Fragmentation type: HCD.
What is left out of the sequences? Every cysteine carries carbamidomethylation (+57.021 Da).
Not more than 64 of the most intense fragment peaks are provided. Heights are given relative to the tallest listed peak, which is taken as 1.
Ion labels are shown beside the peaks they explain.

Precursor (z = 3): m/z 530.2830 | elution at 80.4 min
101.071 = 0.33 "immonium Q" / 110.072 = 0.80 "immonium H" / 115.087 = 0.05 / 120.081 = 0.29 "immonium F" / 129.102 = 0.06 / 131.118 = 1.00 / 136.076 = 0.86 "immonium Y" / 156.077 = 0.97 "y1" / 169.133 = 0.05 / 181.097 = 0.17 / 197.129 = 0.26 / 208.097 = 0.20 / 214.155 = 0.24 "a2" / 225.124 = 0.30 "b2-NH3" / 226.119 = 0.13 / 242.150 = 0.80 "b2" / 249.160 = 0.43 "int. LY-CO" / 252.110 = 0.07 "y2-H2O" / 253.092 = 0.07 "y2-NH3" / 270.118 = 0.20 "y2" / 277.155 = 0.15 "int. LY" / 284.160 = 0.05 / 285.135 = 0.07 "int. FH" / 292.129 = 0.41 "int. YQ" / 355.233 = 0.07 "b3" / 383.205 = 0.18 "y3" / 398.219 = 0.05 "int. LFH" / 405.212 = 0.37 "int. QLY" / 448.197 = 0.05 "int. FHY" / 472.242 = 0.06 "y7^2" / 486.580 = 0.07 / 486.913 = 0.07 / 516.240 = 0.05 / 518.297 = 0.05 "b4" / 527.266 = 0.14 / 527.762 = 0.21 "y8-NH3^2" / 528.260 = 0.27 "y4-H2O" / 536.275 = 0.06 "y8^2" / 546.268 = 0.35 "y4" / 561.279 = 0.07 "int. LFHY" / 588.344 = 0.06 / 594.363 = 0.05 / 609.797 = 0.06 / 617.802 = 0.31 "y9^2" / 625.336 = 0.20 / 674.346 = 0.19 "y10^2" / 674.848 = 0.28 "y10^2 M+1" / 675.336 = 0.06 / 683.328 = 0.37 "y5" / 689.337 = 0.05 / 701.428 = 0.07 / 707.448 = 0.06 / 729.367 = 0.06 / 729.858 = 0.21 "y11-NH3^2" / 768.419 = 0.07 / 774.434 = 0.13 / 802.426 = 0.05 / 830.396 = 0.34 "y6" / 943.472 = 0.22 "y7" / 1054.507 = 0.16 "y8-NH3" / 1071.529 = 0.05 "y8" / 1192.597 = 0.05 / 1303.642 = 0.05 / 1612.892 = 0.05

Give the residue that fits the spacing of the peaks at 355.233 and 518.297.
Spacing 163.064 -> tyrosine (Y), residue mass 163.063.

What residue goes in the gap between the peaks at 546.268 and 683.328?
The observed gap, 137.060, agrees with the residue mass of histidine (H), 137.059.

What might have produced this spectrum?
LQLYQLFHYLNH (0.99)

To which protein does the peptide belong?
Ketosamine-3-kinase (FN3KRP, Q9HA64), residues 277 to 288.

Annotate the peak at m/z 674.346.
m/z 674.346 = y10^2; the last 10 residues (LYQLFHYLNH), charge 2+.

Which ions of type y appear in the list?
y1, y2, y3, y4, y5, y6, y7, y8, y9 and y10.

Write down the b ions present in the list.
b2, b3 and b4.